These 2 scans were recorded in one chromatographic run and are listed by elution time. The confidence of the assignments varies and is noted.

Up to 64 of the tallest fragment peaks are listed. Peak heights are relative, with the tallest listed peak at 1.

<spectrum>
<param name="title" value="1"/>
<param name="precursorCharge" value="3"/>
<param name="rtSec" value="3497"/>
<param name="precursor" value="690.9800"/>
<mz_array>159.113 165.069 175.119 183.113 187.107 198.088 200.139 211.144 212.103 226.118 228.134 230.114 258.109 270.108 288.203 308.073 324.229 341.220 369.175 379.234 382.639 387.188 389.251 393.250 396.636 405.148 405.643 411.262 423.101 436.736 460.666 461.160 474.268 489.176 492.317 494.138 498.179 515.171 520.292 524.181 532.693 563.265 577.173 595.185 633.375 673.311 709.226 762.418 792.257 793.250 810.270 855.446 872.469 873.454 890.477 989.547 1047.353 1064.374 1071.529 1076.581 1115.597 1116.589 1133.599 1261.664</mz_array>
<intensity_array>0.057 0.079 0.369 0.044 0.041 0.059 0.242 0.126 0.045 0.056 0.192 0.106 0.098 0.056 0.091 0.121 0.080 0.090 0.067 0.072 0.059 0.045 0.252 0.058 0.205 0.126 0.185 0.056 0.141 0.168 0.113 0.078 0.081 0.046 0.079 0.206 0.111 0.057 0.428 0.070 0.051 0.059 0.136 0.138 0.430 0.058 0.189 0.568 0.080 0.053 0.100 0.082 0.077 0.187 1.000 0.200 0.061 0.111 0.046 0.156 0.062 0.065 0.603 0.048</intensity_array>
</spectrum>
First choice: M[+15.9949]C[+58.0055]NATNTQGSVQEIMTLR - probable
Fragment matches: [(159.11, "internal-SV-CO"), (175.12, "y1"), (187.11, "internal-SV"), (200.14, "internal-VQ-CO"), (212.10, "internal-TQ-H2O"), (228.13, "internal-VQ"), (230.11, "internal-TQ"), (258.11, "internal-QE"), (288.20, "y2"), (389.25, "y3"), (423.10, "b3"), (436.74, "y7-H2O(2+)"), (494.14, "b4"), (520.29, "y4"), (577.17, "b5-H2O"), (595.19, "b5"), (633.38, "y5"), (709.23, "b6"), (762.42, "y6"), (793.25, "b7-NH3"), (810.27, "b7"), (872.47, "y7-H2O"), (873.45, "y7-NH3"), (890.48, "y7"), (989.55, "y8"), (1064.37, "b10-H2O"), (1076.58, "y9"), (1115.60, "y10-H2O"), (1133.60, "y10"), (1261.66, "y11")]

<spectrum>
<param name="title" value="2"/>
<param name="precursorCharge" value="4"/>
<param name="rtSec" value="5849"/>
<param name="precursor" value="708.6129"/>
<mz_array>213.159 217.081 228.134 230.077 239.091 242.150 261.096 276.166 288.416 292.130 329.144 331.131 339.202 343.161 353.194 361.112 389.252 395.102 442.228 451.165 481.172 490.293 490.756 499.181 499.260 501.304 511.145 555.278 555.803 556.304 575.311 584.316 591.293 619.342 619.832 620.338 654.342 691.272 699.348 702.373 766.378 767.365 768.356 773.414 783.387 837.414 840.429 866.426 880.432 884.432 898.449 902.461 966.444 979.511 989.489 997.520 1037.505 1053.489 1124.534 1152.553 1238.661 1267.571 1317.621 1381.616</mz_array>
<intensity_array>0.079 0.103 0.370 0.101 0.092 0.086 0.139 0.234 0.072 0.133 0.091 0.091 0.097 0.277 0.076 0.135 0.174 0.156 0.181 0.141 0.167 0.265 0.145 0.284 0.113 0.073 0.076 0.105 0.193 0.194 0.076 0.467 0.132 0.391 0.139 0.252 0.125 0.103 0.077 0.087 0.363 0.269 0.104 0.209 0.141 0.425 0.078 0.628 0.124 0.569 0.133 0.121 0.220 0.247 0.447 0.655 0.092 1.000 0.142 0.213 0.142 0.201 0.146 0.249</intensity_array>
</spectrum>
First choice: VPIQTN(+0.98)ETLLGAVINN(+0.98)VSEAM(+15.99)ETLTR - likely; VPIQTN(+0.98)ETLLGAVIN(+0.98)NVSEAM(+15.99)ETLTR - unlikely
The fragments leave the site open.
Fragment matches (best match): [(213.16, "internal-VI"), (217.08, "internal-TN(+0.98)"), (228.13, "internal-IN"), (230.08, "internal-NN(+0.98)"), (242.15, "internal-IQ"), (276.17, "y2"), (329.14, "internal-NN(+0.98)V"), (339.20, "internal-PIQ"), (343.16, "internal-INN(+0.98)"), (389.25, "y3"), (442.23, "internal-VINN(+0.98)"), (490.29, "y4"), (555.28, "internal-PIQTN(+0.98)"), (619.34, "y5"), (654.34, "b6"), (702.37, "y6-CH4SO"), (766.38, "y6"), (773.41, "y7-CH4SO"), (783.39, "b7"), (837.41, "y7"), (866.43, "b8-H2O"), (884.43, "b8"), (902.46, "y8-CH4SO"), (966.44, "y8"), (979.51, "b9-H2O"), (989.49, "y9-CH4SO"), (997.52, "b9"), (1053.49, "y9"), (1152.55, "y10"), (1238.66, "b12"), (1267.57, "y11"), (1317.62, "y12-CH4SO"), (1381.62, "y12")]

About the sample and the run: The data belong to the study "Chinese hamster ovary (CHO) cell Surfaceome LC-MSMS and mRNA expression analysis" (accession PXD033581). The sample is from Cricetulus griseus. The study characterises the cell surface proteome (surfaceome) of Chinese hamster ovary (CHO) production cells by cell surface capture of N-glycoproteins, combined with mRNA expression data, to find growth and survival signaling receptors and ligands. It is a descriptive inventory without experimental groups. The sample: strain: CHO cells; material: cells; extract: cell surface capture N-glycopeptides (biotin hydrazide, streptavidin, PNGaseF release). The digest was prepared with trypsin. MS instrument: Q Exactive HF-X.